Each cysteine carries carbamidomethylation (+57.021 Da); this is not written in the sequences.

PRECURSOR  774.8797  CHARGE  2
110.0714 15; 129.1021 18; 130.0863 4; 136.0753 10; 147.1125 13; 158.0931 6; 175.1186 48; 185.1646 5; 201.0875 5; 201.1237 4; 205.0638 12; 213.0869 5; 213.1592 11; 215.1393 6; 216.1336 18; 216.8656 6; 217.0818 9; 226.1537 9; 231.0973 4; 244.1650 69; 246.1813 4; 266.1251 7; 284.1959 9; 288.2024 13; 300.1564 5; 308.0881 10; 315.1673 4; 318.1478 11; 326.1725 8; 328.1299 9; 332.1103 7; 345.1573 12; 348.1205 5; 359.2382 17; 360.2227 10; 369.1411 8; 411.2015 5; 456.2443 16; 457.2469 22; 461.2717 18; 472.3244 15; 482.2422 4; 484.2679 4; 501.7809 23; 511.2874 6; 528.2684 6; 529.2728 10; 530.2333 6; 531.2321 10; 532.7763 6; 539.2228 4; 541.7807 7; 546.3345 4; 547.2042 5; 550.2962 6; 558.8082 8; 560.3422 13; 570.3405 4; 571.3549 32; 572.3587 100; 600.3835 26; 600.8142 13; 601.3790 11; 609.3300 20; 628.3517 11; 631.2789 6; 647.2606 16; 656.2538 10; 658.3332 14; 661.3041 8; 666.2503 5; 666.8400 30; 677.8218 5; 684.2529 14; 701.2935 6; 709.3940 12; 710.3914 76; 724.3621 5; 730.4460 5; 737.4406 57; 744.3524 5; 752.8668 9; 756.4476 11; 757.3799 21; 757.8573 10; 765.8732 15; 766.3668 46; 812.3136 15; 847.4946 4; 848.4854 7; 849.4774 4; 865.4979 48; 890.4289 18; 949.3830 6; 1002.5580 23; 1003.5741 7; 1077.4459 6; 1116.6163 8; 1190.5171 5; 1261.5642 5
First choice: TDDTNHQHQLALR, secure, 99%
Mods: none; Chemical formula: C63H101N23O23; Calculated monoisotopic mass: 1547.7441 Da; Backbone bonds with an ion: 12 of 12; From protein: Nucleoplasmin (npm2b, B2CQD3); Residues: 27-39; Observed mass: 1547.745 Da; Residues whose order the peaks leave open: none
Assigned peaks: 110.0714 immonium H | 158.0931 y1-NH3 | 175.1186 y1 | 217.0818 b2 | 288.2024 y2 | 332.1103 b3 | 359.2382 y3 | 472.3244 y4 | 501.7809 y8^2+ | 539.2228 b9^2+ | 547.2042 b5 | 550.2962 y9-NH3^2+ | 558.8082 y9^2+ | 600.3835 y5 | 600.8142 y10-NH3^2+ | 609.3300 y10^2+ | 631.2789 b11^2+ | 658.3332 y11-NH3^2+ | 666.2503 b6-H2O | 666.8400 y11^2+ | 684.2529 b6 | 724.3621 y12^2+ | 737.4406 y6 | 765.8732 prec-H2O^2+ | 766.3668 prec-NH3^2+ | 812.3136 b7 | 848.4854 y7-NH3 | 865.4979 y7 | 949.3830 b8 | 1002.5580 y8 | 1077.4459 b9 | 1116.6163 y9 | 1190.5171 b10 | 1261.5642 b11

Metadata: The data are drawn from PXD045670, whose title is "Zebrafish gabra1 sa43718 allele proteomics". Species sampled: Danio rerio. Sample conditions: material: whole brain homogenate. The proteins had been digested by trypsin. The instrument in this experiment was Q Exactive.